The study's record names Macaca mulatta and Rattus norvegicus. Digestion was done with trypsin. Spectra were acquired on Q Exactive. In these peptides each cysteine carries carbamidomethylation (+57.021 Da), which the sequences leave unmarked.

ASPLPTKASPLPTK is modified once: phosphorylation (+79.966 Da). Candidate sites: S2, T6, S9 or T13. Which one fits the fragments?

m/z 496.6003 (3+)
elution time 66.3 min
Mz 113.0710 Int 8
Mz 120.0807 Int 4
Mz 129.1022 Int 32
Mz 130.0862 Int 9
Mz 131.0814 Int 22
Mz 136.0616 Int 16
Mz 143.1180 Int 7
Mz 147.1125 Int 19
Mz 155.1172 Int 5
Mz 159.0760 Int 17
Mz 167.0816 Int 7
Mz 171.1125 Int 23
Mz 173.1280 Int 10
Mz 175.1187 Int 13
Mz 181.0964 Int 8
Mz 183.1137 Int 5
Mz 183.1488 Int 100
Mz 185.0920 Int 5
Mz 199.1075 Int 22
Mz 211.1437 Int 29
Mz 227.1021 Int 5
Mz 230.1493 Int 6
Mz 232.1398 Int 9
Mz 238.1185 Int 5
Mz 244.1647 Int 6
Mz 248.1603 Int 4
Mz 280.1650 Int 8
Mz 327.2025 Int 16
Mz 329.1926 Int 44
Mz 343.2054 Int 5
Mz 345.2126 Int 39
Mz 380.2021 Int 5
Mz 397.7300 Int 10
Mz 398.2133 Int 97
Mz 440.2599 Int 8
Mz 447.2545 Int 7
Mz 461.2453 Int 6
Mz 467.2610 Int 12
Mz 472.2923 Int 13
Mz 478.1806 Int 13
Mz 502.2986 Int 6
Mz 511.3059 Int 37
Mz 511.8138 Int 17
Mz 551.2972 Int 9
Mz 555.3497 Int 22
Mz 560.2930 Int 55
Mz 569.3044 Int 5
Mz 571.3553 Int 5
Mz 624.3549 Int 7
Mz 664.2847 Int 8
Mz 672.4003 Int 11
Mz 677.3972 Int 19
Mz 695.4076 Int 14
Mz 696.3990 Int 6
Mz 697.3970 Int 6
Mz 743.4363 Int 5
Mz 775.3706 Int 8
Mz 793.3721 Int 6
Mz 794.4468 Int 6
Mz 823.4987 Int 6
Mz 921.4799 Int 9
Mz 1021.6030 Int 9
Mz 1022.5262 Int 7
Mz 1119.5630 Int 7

Site assignment: S9 (ASPLPTKAS(+79.97)PLPTK). The ion evidence from y8 2+ at 461.2453 and y8 at 921.4799 matches a modified S9 and not a modification on T6. Modification at S9 explains y2 at 248.1603, y3 at 345.2126 and y5 at 555.3497; modification at T13 does not. The ions b2 at 159.0760, y10 2+ at 560.2930 and y8 at 921.4799 fit S9 and not S2.

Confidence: very strong, 99%
Assignments: 129.1022 = y1-H2O, 130.0862 = y1-NH3, 131.0814 = a2, 147.1125 = y1, 159.0760 = b2, 230.1493 = y2-H2O, 238.1185 = b3-H2O, 248.1603 = y2, 327.2025 = y3-H2O, 345.2126 = y3, 461.2453 = y8 2+, 511.3059 = y10-H3PO4 2+, 555.3497 = y5, 560.2930 = y10 2+, 677.3972 = b7-H2O, 695.4076 = b7, 775.3706 = y7-H2O, 823.4987 = y8-H3PO4, 921.4799 = y8, 1021.6030 = y10-H3PO4, 1022.5262 = y9